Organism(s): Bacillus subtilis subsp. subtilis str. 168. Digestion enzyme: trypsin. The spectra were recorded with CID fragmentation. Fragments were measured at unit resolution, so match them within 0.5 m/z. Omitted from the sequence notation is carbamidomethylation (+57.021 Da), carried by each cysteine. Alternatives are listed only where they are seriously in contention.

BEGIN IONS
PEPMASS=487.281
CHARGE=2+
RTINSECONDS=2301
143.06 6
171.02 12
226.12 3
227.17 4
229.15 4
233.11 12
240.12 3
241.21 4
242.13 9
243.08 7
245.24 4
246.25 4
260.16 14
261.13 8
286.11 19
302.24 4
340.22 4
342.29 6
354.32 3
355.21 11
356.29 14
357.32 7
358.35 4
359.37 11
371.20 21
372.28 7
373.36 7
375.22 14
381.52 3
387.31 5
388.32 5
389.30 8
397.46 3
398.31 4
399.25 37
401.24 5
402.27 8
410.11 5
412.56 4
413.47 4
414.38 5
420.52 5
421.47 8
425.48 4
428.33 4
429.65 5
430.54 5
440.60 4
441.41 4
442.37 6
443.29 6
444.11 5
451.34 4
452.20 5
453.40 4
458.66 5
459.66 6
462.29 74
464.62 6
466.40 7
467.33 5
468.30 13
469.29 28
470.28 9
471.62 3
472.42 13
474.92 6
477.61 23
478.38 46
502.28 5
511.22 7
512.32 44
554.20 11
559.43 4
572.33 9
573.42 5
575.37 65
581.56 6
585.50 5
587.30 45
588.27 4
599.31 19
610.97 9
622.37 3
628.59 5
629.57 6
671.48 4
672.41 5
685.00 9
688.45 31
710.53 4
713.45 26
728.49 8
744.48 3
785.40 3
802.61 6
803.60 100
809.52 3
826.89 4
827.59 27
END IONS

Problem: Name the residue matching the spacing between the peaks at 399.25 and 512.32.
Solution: Spacing 113.07 -> leucine or isoleucine (L/I), residue mass 113.08.

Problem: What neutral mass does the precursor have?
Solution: Evaluating 2 × (m/z − 1.00728) gives 972.547 Da.

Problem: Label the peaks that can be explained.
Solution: 246.25 [y2 +VK] | 375.22 [y3 +E] | 462.29 [y4 +S] | 575.37 [y5 +I] | 688.45 [y6 +L] | 803.60 [y7 +D] | 402.27 [y7²⁺] | 171.02 [b2 +GL] | 286.11 [b3 +D] | 399.25 [b4 +L] | 512.32 [b5 +I] | 599.31 [b6 +S] | 728.49 [b7 +E] | 827.59 [b8 +V] | 229.15 [y2-NH3] | 809.52 [b8-H2O] | 371.20 [a4] | 478.38 [prec-H2O²⁺]

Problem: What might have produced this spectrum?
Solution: GLDLISEVK
Posterior probability: 0.99
Alternative assignments: n/a

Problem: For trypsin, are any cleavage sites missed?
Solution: None present.

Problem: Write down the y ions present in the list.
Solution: y2, y3, y4, y5, y6 and y7.